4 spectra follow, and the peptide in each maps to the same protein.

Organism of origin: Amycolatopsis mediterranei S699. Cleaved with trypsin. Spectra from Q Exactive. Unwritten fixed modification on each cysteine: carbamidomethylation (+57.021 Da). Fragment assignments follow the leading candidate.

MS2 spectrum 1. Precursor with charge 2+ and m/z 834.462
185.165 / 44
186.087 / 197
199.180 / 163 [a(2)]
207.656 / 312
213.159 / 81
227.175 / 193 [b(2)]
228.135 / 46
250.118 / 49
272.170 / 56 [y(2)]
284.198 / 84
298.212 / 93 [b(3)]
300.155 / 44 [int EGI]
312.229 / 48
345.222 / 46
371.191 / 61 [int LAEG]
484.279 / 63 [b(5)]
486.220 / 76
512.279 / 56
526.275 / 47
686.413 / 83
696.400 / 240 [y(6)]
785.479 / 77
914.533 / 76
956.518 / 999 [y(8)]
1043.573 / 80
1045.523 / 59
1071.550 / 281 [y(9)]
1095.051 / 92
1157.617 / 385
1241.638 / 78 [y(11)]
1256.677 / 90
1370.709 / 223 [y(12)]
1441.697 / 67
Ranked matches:
1. ILAEGIDPYPVEVPR [very likely]
Looks chimeric with: GQINVNEEVEIVGIR (2+), giving b(2) = 186.087, y(3) = 345.222, b(5) = 512.279, y(8) = 914.533, y(9) = 1043.573, y(10) = 1157.617, y(11) = 1256.677

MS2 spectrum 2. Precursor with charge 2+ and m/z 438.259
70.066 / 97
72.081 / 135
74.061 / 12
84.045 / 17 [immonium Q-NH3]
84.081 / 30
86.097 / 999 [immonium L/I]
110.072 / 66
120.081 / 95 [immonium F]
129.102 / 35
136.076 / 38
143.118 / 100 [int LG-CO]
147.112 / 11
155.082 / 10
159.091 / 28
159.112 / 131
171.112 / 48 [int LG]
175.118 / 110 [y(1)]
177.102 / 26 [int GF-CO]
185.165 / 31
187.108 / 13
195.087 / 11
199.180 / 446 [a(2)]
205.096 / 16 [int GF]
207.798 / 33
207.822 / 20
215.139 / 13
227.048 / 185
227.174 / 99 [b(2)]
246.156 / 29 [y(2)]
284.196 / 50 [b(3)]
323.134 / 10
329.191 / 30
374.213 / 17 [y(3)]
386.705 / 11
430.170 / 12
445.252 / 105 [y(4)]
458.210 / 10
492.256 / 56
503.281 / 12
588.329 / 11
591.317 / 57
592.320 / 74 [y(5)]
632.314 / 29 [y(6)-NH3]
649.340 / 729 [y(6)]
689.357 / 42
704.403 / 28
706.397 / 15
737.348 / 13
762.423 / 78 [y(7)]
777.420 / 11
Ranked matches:
1. LLGFAQAR [near certain]

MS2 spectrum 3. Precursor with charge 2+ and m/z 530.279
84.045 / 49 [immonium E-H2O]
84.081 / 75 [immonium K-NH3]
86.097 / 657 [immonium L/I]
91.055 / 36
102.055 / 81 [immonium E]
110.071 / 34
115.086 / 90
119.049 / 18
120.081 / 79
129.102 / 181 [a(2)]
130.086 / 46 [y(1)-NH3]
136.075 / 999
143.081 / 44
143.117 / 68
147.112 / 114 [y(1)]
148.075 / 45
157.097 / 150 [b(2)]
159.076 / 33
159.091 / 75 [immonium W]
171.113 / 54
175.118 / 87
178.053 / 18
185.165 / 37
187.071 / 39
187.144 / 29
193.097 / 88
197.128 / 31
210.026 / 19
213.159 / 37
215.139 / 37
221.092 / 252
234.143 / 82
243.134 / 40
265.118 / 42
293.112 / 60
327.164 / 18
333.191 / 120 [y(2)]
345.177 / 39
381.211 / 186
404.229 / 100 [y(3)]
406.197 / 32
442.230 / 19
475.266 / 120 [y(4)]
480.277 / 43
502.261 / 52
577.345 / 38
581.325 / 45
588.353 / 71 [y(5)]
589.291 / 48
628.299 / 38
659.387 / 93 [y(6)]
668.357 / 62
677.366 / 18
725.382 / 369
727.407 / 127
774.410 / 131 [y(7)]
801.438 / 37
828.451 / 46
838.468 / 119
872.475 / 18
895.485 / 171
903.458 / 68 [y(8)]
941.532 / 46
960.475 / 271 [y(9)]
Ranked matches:
1. VGEDALAAWK [near certain]
Looks chimeric with: YGLGSTVFSK (2+), giving b(2) = 221.092, y(2) = 234.143, y(3) = 381.211, y(4) = 480.277, y(5) = 581.325, y(6) = 668.357, y(7) = 725.382, y(8) = 838.468, y(9) = 895.485

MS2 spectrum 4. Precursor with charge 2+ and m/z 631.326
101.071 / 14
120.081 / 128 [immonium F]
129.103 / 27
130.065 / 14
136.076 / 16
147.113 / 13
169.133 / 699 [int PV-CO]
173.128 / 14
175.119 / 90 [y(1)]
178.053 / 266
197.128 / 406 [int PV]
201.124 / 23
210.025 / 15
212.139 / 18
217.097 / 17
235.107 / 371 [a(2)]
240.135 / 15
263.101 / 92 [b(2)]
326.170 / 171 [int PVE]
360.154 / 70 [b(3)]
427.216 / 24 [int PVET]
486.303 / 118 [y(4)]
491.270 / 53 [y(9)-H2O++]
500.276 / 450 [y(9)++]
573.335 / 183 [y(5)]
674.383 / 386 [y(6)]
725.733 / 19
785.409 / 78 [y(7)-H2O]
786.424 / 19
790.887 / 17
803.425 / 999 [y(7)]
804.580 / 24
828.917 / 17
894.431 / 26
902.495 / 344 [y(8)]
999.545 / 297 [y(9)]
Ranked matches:
1. DFPVETSPLTR [near certain]

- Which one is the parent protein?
  Lysine--tRNA ligase (lysS, A0A9R0UE08).

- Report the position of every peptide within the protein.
  ILAEGIDPYPVEVPR (30-44), VGEDALAAWK (105-114), LLGFAQAR (351-358), DFPVETSPLTR (392-402).

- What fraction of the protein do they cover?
  44 of the 503 residues, or 9%.